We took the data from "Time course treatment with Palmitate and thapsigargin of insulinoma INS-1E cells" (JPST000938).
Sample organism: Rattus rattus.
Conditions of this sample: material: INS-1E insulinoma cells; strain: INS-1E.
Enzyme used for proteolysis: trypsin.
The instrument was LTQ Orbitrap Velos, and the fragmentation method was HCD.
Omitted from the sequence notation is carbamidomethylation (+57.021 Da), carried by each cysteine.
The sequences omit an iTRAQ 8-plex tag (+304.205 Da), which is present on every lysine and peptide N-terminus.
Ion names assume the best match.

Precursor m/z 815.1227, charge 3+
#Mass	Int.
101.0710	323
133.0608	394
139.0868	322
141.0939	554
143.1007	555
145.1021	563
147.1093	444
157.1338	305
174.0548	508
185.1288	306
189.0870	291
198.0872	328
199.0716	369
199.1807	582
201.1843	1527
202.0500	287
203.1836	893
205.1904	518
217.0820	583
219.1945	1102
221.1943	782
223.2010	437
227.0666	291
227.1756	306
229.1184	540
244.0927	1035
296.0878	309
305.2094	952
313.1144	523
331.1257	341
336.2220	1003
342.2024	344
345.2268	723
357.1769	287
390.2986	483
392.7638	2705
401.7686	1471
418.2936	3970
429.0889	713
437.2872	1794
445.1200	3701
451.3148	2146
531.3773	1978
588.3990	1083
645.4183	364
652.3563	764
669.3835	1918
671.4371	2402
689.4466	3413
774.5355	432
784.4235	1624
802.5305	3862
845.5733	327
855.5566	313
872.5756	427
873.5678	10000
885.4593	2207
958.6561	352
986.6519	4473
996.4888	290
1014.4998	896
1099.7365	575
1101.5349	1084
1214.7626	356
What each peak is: y1 at 451.3148, y2 at 669.3835, y4 at 885.4593, y5 at 1014.4998, y6 at 1101.5349, b1 at 418.2936, b2 at 531.3773, b3 at 588.3990, b4 at 689.4466, b5 at 802.5305, b6 at 873.5678, b7 at 986.6519, b8 at 1099.7365, b9 at 1214.7626, y2-NH3 at 652.3563, y5-H2O at 996.4888, b4-H2O at 671.4371, b6-H2O at 855.5566, a1 at 390.2986, a5 at 774.5355, a6 at 845.5733, a7 at 958.6561, int(LA-CO) at 157.1338, int(LA) at 185.1288, int(SE-CO) at 189.0870, int(SE-H2O) at 199.0716, int(LI-CO) at 199.1807, int(SE) at 217.0820, int(LI) at 227.1756, int(ID) at 229.1184, int(DQ) at 244.0927, int(DQS-H2O) at 313.1144, int(DQS) at 331.1257, int(LID) at 342.2024, int(IDQ) at 357.1769, immonium Q at 101.0710, cleaved tag at 305.2094
Suggested sequence: ILGTLALIDQSETDW[Dioxidation]K (confidence 90%)
Precursor error: -0.2 ppm
Matched intensity: 67%
Cleavages seen: 14 of 15
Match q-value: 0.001
Stretches of unproven order: T13-D14